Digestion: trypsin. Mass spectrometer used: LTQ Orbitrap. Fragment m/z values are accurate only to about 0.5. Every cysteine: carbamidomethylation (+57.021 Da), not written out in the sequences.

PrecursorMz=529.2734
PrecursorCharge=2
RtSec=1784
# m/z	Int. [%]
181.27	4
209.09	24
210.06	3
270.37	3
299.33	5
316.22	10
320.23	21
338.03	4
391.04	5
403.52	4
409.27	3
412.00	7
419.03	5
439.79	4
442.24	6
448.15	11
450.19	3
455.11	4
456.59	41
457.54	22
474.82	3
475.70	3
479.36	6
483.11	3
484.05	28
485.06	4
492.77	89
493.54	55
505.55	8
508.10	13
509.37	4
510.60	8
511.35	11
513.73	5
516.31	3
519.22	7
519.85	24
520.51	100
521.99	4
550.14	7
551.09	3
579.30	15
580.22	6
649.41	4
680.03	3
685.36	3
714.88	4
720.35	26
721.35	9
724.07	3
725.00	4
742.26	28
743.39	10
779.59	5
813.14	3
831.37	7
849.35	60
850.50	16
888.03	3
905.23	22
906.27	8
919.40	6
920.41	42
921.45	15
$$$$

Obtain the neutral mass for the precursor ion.
Take the m/z, subtract 1.00728, multiply what remains by 2, and you get 1056.532 Da.

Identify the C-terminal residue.
Lysine, K.

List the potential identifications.
1. HAEAVAYYK[Label:13C(6)] - 0.99

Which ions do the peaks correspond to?
y2 = 316.22, y3 = 479.36, y4 = 550.14, y5 = 649.41, y6 = 720.35, y7 = 849.35, y8 = 920.41, b2 = 209.09, b3 = 338.03, b4 = 409.27, b5 = 508.10, b6 = 579.30, b7 = 742.26, b8 = 905.23, y7-H2O = 831.37, b3-H2O = 320.23, b4-H2O = 391.04, precursor-H2O++ = 520.51, y4 isotope = 551.09, b6 isotope = 580.22, y6 isotope = 721.35, b7 isotope = 743.39, y7 isotope = 850.50, b8 isotope = 906.27, y8 isotope = 921.45

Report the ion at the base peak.
The peak at m/z 520.51 is precursor-H2O++: the whole peptide after loss of water.